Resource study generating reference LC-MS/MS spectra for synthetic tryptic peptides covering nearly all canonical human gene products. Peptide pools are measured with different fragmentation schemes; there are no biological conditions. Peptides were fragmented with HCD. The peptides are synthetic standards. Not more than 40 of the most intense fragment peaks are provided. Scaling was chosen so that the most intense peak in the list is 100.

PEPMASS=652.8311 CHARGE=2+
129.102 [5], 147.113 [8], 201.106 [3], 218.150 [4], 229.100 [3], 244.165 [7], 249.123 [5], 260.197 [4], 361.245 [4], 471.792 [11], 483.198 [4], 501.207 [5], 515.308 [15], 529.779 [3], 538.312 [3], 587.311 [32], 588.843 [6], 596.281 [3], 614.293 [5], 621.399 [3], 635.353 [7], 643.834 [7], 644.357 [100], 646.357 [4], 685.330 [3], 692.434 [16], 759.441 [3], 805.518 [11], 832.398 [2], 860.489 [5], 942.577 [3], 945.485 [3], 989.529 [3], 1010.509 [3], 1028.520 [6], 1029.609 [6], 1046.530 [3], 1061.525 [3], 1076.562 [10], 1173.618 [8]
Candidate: MPSETLWEIAK [99%]
Formula: C59H93N13O18S
Precursor error: -0.4 ppm
Neutral mass: 1303.648 Da
Assignments:
129.102 [5] y1-H2O, 147.113 [8] y1, 201.106 [3] a2, 218.150 [4] y2, 229.100 [3] b2, 244.165 [7] none, 249.123 [5] none, 260.197 [4] none, 361.245 [4] none, 471.792 [11] none, 483.198 [4] none, 501.207 [5] none, 515.308 [15] none, 529.779 [3] y9-H2O++, 538.312 [3] none, 587.311 [32] y10++, 588.843 [6] none, 596.281 [3] none, 614.293 [5] none, 621.399 [3] none, 635.353 [7] none, 643.834 [7] none, 644.357 [100] none, 646.357 [4] y5, 685.330 [3] none, 692.434 [16] none, 759.441 [3] y6, 805.518 [11] none, 832.398 [2] none, 860.489 [5] y7, 942.577 [3] none, 945.485 [3] none, 989.529 [3] y8, 1010.509 [3] none, 1028.520 [6] none, 1029.609 [6] none, 1046.530 [3] none, 1061.525 [3] none, 1076.562 [10] y9, 1173.618 [8] y10
Probable co-eluting peptide: EFSHIAFLTIK [z=2] - y2 260.197, y3 361.245, b4 501.207, b5 614.293, y5 621.399, b6 685.330, y6 692.434, y7 805.518, b7 832.398, y8 942.577, b8 945.485, y9 1029.609, b9 1046.530